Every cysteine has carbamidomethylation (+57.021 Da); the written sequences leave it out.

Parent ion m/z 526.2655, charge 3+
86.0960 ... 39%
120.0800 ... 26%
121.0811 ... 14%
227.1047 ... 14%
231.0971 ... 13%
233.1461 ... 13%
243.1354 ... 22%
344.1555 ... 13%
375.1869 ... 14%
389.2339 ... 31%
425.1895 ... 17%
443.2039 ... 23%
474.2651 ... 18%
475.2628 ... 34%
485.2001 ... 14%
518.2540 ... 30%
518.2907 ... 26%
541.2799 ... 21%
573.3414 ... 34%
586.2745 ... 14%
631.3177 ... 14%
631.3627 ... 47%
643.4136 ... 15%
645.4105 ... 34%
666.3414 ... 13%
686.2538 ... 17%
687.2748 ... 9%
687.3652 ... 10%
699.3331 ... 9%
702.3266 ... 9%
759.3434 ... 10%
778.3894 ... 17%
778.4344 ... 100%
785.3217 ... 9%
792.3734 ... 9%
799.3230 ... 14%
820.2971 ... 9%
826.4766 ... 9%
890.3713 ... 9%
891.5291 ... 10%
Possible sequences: {"EESPENLFLELEK": "highly likely"}
Monoisotopic mass: 1575.7668 Da
Error: +5.0 ppm
Explained intensity: 39%
Backbone bonds with an ion: 5 of 12
Source protein: Protein virilizer homolog (VIRMA, Q69YN4)
Taxon: Homo sapiens
Neutral mass: 1575.775 Da
Residues the ladder does not order: E1-N6, L11-K13
Annotation:
86.0960 imm(L/I)
120.0800 imm(F)
231.0971 a2
389.2339 y3
518.2907 y4
631.3627 y5
686.2538 b6
778.4344 y6
891.5291 y7

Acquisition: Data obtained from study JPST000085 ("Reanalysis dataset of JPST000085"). Taxon: Homo sapiens. Sample details: strain: 585A1 induced pluripotent stem cell line; material: cells. Enzyme used for proteolysis: trypsin. The mass spectrometer used for acquisition was TripleTOF 5600.